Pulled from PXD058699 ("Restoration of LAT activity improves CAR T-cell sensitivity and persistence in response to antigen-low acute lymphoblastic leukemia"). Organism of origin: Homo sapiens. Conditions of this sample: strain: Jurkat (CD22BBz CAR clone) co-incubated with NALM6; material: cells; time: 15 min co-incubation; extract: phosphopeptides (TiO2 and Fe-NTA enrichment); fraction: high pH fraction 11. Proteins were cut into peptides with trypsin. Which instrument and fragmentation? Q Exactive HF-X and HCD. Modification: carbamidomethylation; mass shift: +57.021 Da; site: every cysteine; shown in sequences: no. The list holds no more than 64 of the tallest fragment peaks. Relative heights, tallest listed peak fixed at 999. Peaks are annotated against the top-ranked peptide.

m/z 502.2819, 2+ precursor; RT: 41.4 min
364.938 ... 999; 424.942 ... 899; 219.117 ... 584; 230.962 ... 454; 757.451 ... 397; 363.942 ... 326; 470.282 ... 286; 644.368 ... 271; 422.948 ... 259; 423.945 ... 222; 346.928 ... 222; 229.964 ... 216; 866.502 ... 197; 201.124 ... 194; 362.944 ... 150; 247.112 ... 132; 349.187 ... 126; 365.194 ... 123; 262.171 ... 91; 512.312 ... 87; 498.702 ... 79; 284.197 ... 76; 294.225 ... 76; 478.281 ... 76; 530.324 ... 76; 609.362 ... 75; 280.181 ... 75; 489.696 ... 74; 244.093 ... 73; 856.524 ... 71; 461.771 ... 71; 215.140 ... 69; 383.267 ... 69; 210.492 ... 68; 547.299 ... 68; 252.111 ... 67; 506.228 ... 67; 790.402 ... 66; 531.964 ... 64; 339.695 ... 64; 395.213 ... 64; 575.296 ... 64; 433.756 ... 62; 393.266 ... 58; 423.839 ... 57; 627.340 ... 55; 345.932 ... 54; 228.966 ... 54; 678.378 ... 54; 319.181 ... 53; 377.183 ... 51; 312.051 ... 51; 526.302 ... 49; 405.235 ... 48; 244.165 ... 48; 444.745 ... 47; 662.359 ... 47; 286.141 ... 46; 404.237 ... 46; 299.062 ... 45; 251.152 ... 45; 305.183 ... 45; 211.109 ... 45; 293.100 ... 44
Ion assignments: y2 +EK[Label:2H(4)] = 280.181, y3 +L = 393.266, y4 +H = 530.324, y5 +N = 644.368, y6 +I = 757.451, y7 +V = 856.524, b2 +M[Oxidation]V = 247.112, y2-H2O = 262.171, y4-H2O = 512.312, y5-NH3 = 627.340, b5-CH4SO = 547.299, a2 = 219.117, precursor-CH4SO^2+ = 470.282, int. INH = 365.194, int. INHL = 478.281
Likeliest peptide: M[Oxidation]VINHLEK[Label:2H(4)]
Confidence: 99%
Other candidates: none found
Chemical formula: C43H70[2H]4N12O13S | Theoretical neutral mass: 1002.5470 Da | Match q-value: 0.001 | Organism: Homo sapiens